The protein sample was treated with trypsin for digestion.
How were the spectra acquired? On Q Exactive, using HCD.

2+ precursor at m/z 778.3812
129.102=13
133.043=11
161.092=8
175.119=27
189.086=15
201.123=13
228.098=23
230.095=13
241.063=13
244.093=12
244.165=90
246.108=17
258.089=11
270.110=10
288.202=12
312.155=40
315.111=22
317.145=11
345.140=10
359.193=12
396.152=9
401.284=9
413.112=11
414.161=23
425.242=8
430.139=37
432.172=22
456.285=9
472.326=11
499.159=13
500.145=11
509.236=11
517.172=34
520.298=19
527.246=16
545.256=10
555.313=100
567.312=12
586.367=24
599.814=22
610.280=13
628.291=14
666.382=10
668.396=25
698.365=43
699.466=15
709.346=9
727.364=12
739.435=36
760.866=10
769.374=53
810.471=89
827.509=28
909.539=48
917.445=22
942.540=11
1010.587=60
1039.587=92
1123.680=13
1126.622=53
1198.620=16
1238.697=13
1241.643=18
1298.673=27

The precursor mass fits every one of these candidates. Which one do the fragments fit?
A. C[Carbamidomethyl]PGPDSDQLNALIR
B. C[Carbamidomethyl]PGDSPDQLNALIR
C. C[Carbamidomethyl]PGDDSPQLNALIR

B. Ion types: b and y; matched: 12 for A, 17 for B and 13 for C.

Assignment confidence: very high
Annotated peaks: y9 1039.587 | y10 1126.622 | precursor-H2O^2 769.374 | y13^2 698.365 | b4 430.139 | b5 517.172 | y7 827.509 | y12 1298.673 | y1 175.119 | y5 586.367 | b3 315.111 | y9^2 520.298 | y11 1241.643 | a2 230.095 | b5-H2O 499.159 | y2 288.202 | int DQ 244.093 | a1 133.043 | y8 942.540 | y4 472.326 | b2 258.089 | int PGD 270.110 | y3 401.284
Likely co-fragmented peptide: STGADLTVAALPVDPK, charge 2, m/z 777.92; its peaks: b2 189.086 | y2 244.165 | b3 246.108 | b4 317.145 | y3 359.193 | b5 432.172 | b6 545.256 | y5 555.313 | y6 668.396 | y7 739.435 | y8 810.471 | y9 909.539 | y10 1010.587 | y12 1238.697